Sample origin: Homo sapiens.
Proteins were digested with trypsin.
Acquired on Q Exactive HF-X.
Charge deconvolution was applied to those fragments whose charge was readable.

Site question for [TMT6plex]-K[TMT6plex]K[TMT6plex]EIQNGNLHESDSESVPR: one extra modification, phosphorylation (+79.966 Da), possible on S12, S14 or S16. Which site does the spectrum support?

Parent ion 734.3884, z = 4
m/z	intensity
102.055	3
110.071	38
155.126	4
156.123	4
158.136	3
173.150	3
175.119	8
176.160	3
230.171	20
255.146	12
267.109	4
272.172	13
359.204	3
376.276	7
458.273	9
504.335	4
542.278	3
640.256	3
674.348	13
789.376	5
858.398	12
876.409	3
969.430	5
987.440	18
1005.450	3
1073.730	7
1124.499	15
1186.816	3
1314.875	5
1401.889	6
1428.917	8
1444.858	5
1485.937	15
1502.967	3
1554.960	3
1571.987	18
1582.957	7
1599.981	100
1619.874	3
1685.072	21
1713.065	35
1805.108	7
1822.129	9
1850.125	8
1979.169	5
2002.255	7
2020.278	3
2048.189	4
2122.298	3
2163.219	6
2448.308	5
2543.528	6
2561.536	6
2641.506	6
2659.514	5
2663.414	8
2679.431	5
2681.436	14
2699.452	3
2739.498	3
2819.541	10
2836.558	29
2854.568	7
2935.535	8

Evidence: y6 at 674.348 and y7 at 789.376. Fits S12. Does not fit S14. For y4 at 458.273, y6 at 674.348 and y7 at 789.376, S12 gives a match and placement on S16 gives none. With the modification at S12, the peptide reads [TMT6plex]-K[TMT6plex]K[TMT6plex]EIQNGNLHES[Phospho]DSESVPR.

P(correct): 0.99
Fragment annotation: 1599.981 (b8); 110.071 (immonium H); 1713.065 (b9); 1685.072 (a9); 230.171 (intact tag); 1571.987 (a8); 987.440 (y9-98); 1124.499 (y10-98); 1485.937 (b7); 272.172 (y2); 674.348 (y6); 858.398 (y8-98); 255.146 (y2-17); 1822.129 (a10); 458.273 (y4); 175.119 (y1); 1428.917 (b6); 1850.125 (b10); 1582.957 (b8-17); 1073.730 (b3); 2163.219 (b13-98); 1979.169 (b11); 789.376 (y7); 1314.875 (b5); 2048.189 (b12-98); 267.109 (int HE); 1186.816 (b4); 102.055 (immonium E)